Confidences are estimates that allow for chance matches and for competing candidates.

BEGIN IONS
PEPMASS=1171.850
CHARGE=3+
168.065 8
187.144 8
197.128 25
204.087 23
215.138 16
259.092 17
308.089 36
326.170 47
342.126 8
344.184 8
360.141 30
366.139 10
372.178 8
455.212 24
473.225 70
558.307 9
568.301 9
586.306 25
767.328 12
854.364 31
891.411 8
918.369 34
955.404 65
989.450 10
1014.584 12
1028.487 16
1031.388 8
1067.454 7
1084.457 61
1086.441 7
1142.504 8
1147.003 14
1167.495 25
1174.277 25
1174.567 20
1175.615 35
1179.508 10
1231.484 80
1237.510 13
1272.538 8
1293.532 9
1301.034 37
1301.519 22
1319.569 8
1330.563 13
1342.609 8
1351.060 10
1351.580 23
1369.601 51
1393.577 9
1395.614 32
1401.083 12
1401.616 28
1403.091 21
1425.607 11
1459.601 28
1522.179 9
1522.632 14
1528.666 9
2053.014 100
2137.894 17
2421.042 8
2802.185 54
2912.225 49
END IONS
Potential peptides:
  LTEELQTVENGYHDNPTLEVM[Oxidation]ETSSEM[Oxidation]QEK, 90%
Mods: oxidation on M21 and oxidation on M27; Formula: C145H229N37O60S2; Monoisotopic mass: 3512.5447 Da; Bond coverage: 11 of 29; From protein: Podocalyxin (PODXL, O00592); Protein positions: 496-525; Taxon: Homo sapiens; Measured neutral mass: 3512.528 Da; Order not shown by the fragments: L1-T2, Q6-L18, S25-K30
Matched peaks: 767.33 y6, 854.36 y7 +S, 955.40 y8 +T, 1084.46 y9 +E, 1231.48 y10 +M[Oxidation], 1330.56 y11 +V, 1459.60 y12 +E, 215.14 b2 +LT, 344.18 b3 +E, 473.23 b4 +E, 586.31 b5 +L, 891.41 y8-CH4SO, 1167.50 y10-CH4SO, 197.13 b2-H2O, 326.17 b3-H2O, 455.21 b4-H2O, 568.30 b5-H2O, 187.14 a2, 360.14 internal TEE, 372.18 internal EEL

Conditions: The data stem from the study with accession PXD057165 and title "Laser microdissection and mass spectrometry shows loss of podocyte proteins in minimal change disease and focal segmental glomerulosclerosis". organism=Homo sapiens. Experimental condition: material: kidney glomeruli (laser-microdissected, FFPE biopsy); clinical group: primary focal segmental glomerulosclerosis. enzyme=trypsin. The mass spectrometer was Q Exactive.